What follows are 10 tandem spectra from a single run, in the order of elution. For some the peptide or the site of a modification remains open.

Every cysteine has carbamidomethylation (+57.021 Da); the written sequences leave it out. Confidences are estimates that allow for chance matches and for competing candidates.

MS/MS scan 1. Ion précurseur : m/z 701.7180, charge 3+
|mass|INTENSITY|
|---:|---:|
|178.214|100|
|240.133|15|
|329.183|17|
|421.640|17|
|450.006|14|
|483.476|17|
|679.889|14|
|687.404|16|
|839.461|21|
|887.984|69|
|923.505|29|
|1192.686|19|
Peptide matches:
1. KEAPPMEKPEVVK[+114.0429]THLR: fairly confident, 85%
Chemical formula: C92H155N27O27S
Precursor error: +0.7 ppm
Bonds covered: 4 of 16
Interpreted peaks: 1192.686 (y9); 839.461 (y13(2+)); 887.984 (y14(2+)); 923.505 (y15(2+)); 329.183 (b3); 240.133 (b2-H2O)

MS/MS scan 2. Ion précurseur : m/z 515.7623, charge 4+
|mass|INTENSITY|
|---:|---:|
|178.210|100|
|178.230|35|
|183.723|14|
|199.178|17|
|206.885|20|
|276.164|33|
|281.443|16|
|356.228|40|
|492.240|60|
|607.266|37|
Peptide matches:
1. KINPENSK[+114.0429]LSDLDSETR: tentative, 45%
2. K[+114.0429]INPENSKLSDLDSETR: tentative, 40%
Interpreted peaks (best match): 276.164 (y2); 492.240 (y4); 607.266 (y5); 356.228 (b3)

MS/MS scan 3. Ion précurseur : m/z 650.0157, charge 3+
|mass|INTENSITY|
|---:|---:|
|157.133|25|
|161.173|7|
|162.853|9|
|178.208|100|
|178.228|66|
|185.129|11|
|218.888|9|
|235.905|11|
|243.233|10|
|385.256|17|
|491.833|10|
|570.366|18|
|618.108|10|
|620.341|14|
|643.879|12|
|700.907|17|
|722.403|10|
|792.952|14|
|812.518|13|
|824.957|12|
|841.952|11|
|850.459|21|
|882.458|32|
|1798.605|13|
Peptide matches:
1. ALDTM[+15.9949]NFDVIK[+114.0429]GKPIR: fairly confident, 85%
Chemical formula: C85H142N24O26S
Precursor error: +0.3 ppm
Bonds covered: 7 of 15
Interpreted peaks: 385.256 (y3); 570.366 (y5); 812.518 (y6); 643.879 (y10(2+)); 700.907 (y11(2+)); 824.957 (y13(2+)); 882.458 (y14(2+)); 185.129 (b2); 792.952 (y13-CH4SO(2+)); 850.459 (y14-CH4SO(2+)); 157.133 (a2)

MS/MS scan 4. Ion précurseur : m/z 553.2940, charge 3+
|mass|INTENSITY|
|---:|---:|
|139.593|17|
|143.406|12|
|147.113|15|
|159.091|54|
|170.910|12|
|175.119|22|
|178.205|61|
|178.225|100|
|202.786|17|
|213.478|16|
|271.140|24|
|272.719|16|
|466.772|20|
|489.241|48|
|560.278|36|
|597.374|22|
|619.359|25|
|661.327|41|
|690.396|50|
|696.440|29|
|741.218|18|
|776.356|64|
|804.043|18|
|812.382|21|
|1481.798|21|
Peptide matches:
1. IK[+114.0429]LQVWDTAGQER: confident, 99%
Chemical formula: C72H116N22O23
Precursor error: +1.1 ppm
Bonds covered: 7 of 12
Interpreted peaks: 175.119 (y1); 489.241 (y4); 560.278 (y5); 661.327 (y6); 776.356 (y7); 597.374 (b4); 696.440 (b5); 159.091 (imm(W))

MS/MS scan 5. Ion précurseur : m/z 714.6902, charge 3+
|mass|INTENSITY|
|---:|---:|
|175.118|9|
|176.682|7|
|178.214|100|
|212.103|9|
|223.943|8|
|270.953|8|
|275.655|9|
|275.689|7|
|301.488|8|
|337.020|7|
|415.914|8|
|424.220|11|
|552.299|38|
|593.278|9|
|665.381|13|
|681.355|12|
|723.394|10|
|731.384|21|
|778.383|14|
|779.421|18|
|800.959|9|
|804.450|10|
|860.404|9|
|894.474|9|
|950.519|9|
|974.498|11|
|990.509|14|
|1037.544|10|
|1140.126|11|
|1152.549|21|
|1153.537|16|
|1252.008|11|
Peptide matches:
1. [-17.0265]-QLAQYHAK[+114.0429]DPNNLFMVR: fairly confident, 90%
Chemical formula: C95H144N28O27S
Precursor error: +0.5 ppm
Bonds covered: 7 of 16
Interpreted peaks: 175.118 (y1); 552.299 (y4); 665.381 (y5); 779.421 (y6); 990.509 (y8); 778.383 (y12(2+)); 424.220 (b4); 1152.549 (b9); 860.404 (b14-H2O(2+))

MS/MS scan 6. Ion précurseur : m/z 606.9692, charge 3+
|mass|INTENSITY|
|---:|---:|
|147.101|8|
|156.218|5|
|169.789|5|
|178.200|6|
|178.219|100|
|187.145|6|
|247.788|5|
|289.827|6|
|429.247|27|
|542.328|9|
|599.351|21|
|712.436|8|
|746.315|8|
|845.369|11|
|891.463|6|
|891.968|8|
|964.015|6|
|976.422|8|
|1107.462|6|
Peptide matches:
1. K[+114.0429]DCEVVMMIGLPGAGK: fairly confident, 90%
Chemical formula: C76H131N21O24S3
Precursor error: +1.1 ppm
Bonds covered: 6 of 15
Interpreted peaks: 429.247 (y5); 542.328 (y6); 599.351 (y7); 712.436 (y8); 746.315 (b5); 976.422 (b7); 1107.462 (b8)

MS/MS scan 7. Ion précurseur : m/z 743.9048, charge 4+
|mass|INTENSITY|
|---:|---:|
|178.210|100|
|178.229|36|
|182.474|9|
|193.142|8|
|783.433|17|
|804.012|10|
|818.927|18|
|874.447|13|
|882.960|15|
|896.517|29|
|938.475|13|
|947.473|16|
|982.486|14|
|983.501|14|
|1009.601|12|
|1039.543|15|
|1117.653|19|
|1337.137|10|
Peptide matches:
1. LGPK[+114.0429]SSVLIAQQTDTSDPEKVVSAFLK: tentative, 60%
Interpreted peaks: 1117.653 (y10); 818.927 (y15(2+)); 882.960 (y16(2+)); 982.486 (y18(2+)); 783.433 (b7); 896.517 (b8); 1009.601 (b9); 874.447 (y16-NH3(2+)); 938.475 (y17-NH3(2+))

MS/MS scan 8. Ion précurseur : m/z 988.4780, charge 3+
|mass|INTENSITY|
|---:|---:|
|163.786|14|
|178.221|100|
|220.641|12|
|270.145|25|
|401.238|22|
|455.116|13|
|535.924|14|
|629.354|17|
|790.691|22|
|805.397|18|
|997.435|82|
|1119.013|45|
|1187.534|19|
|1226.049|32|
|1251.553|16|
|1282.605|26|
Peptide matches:
1. SSILLDVK[+114.0429]PWDDETDMAKLEECVR: tentative, 60%
Interpreted peaks: 805.397 (y6); 997.435 (y16(2+)); 401.238 (b4); 629.354 (b6); 270.145 (b3-H2O)

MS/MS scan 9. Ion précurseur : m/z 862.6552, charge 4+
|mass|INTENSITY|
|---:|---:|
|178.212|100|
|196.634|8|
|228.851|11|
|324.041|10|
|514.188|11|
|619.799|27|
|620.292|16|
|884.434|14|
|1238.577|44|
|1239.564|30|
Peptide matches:
1. VSDYEM[+15.9949]K[+114.0429]LMDLDVEQLGIPEQEYSCVVK: doubtful, 30%
2. VSDYEMK[+114.0429]LM[+15.9949]DLDVEQLGIPEQEYSCVVK: doubtful, 30%
Interpreted peaks (best match): 884.434 (y7); 1238.577 (y10); 619.799 (y10(2+))

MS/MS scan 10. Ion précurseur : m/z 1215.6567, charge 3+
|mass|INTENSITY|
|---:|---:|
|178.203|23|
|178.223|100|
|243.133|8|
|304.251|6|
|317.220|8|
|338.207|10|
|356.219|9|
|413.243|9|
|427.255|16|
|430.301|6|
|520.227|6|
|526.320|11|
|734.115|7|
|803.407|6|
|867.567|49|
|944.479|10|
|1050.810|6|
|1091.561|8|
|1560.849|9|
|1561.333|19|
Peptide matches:
1. ELLAVPDNYK[+114.0429]VIFLQGGGCGQFSAVPLNLIGLK: tentative, 60%
Interpreted peaks: 317.220 (y3); 430.301 (y4); 867.567 (y8); 243.133 (b2); 356.219 (b3); 427.255 (b4); 526.320 (b5); 338.207 (b3-H2O)

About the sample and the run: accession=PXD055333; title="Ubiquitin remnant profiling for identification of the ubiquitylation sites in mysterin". Organism of origin: Homo sapiens. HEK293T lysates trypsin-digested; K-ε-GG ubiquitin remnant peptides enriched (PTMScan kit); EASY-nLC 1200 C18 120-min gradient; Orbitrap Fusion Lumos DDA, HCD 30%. The sample: strain: HEK293T; material: cells; genotype: mysterin ATPase mutant (K2426A/K2775A) overexpression; extract: K-ε-GG ubiquitin remnant peptide enrichment. Protein digestion was performed with trypsin. Instrument and fragmentation method: Orbitrap Fusion Lumos, HCD.